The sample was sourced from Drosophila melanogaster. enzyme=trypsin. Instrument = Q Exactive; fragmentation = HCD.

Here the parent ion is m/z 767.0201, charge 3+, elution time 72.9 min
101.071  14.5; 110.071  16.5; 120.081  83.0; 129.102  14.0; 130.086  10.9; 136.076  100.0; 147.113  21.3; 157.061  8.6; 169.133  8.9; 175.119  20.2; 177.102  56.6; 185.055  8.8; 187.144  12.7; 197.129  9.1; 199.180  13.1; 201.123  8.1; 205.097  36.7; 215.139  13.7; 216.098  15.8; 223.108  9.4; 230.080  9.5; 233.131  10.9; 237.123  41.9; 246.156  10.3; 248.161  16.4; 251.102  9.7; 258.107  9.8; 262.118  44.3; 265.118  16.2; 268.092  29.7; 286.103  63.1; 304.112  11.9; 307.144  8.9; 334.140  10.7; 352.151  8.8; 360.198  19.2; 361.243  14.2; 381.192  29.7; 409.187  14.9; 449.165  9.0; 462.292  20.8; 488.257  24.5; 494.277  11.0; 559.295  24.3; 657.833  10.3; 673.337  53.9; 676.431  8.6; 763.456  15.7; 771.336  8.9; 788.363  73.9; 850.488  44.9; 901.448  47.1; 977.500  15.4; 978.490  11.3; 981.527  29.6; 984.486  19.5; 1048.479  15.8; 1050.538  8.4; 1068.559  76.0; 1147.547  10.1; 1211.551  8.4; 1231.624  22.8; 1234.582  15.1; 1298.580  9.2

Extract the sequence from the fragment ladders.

Taking the precursor at m/z 767.0201 with its charge of 3+, we get a neutral mass of 2298.038 Da.

Stepping through the y ions from the C-terminus, beginning from water plus a proton (19.018):
y1 175.119: +156.101 = R
y2 246.156: +71.037 = A
y3 360.198: +114.042 = N
y4 488.257: +128.059 = Q
y5 559.295: +71.038 = A
y6 673.337: +114.042 = N
y7 788.363: +115.026 = D
y8 901.448: +113.085 = L/I
y9 1048.479: +147.031 = M(+15.99)
y10 1211.551: +163.072 = Y
y11 1298.580: +87.029 = S
Delta mass, final y ion to intact peptide (MH+): 1000.47 = a stretch that the mass alone does not identify

Stepping through the b ions from the N-terminus, beginning from a proton (1.007):
b2 205.097: +204.090 = a gap (could be F + G, in either order)
b3 262.118: +57.021 = G
b4 409.187: +147.069 = F

From b 409.187, y 1298.580 and the neutral mass: 592.29 = a stretch that the mass alone does not identify

These singly charged ions give only part of the sequence: [204.090]GF[592.29]SYM(ox)LDNAQNAR. Read L as L or I.

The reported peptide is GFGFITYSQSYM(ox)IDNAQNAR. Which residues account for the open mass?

GF weighs 204.090, for the gap of 204.090.
ITYSQ weighs 592.286, for the gap of 592.29.
Peptide mass: 2298.038 Da (calculated).

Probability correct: 0.99
Matched peaks:
  101.071 imm. Q
  120.081 imm. F
  136.076 imm. Y
  175.119 y1
  177.102 a2
  187.144 int. IT-CO
  197.129 int. IT-H2O
  205.097 b2
  215.139 int. IT
  216.098 int. SQ
  223.108 int. YS-CO
  237.123 int. TY-CO
  246.156 y2
  251.102 int. YS
  262.118 b3
  265.118 int. TY
  334.140 int. TYS-H2O
  352.151 int. TYS
  360.198 y3
  381.192 a4
  409.187 b4
  488.257 y4
  559.295 y5
  673.337 y6
  771.336 y7-NH3
  788.363 y7
  901.448 y8
  984.486 y9-CH4SO
  1048.479 y9
  1147.547 y10-CH4SO
  1211.551 y10
  1234.582 y11-CH4SO
  1298.580 y11